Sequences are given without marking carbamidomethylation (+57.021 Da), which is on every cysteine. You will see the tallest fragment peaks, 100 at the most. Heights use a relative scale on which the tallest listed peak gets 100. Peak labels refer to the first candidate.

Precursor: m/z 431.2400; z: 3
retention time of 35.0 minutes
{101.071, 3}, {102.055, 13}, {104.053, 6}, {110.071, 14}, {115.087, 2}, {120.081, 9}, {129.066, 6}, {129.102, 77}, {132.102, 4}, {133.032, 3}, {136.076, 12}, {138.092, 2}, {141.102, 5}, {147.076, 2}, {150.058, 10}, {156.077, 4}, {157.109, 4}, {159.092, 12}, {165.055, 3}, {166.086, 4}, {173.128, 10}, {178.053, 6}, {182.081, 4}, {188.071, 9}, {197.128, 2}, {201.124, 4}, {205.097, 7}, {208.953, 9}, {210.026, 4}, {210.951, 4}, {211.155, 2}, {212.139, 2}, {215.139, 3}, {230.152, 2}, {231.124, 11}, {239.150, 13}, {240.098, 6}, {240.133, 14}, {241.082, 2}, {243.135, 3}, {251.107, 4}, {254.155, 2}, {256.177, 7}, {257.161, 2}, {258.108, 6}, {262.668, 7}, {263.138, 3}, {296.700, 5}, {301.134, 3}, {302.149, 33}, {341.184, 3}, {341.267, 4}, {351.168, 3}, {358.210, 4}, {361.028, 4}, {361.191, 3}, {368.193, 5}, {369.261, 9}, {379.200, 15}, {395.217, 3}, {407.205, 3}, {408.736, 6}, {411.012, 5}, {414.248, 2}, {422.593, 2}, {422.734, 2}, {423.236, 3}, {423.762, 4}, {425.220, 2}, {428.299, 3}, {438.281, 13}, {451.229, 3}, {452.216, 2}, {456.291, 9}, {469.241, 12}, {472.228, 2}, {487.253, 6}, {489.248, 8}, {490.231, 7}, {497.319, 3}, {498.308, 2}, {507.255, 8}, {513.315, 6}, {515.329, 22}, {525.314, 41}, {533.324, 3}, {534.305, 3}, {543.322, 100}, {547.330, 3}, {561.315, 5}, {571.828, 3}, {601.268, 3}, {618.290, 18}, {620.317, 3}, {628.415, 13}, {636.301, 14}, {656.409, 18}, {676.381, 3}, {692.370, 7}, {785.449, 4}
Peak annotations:
imm(Q): 101.071
imm(E): 102.055
imm(M): 104.053
b2-NH3(2+): 120.081
y1: 150.058
b2-NH3: 239.150
y2: 251.107
b2: 256.177
a3: 341.267
int(QKT): 358.210
y3-H2O: 361.191
b3: 369.261
y3: 379.200
a4: 428.299
b4-H2O: 438.281
b4: 456.291
int(EQKT): 487.253
y4-H2O: 489.248
y4-NH3: 490.231
y4: 507.255
a5: 515.329
b5-H2O: 525.314
b5: 543.322
b10(2+): 571.828
y5-H2O: 618.290
a6: 628.415
y5: 636.301
b6: 656.409
b7: 785.449
Best match: RVISSIEQKTM (99%)
PTMs: none
Formula: C54H98N16O18S
Theoretical neutral mass: 1290.6966 Da
Precursor mass error: +1.2 ppm
Bond coverage: 9 of 10
Protein's organism: Homo sapiens
Neutral mass: 1290.698 Da
Order not fixed by the main ion series: R1-V2

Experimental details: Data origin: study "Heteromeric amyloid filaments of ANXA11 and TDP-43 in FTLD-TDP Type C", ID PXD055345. The sample is from Homo sapiens. Experimental condition: material: prefrontal cortex, sarkosyl-insoluble filament extract; clinical group: FTLD-TDP type C; extract: sarkosyl-insoluble, chymotrypsin digest; fraction: 2. Proteolytic enzyme: chymotrypsin. Fragmentation: HCD; instrument: Q Exactive Plus.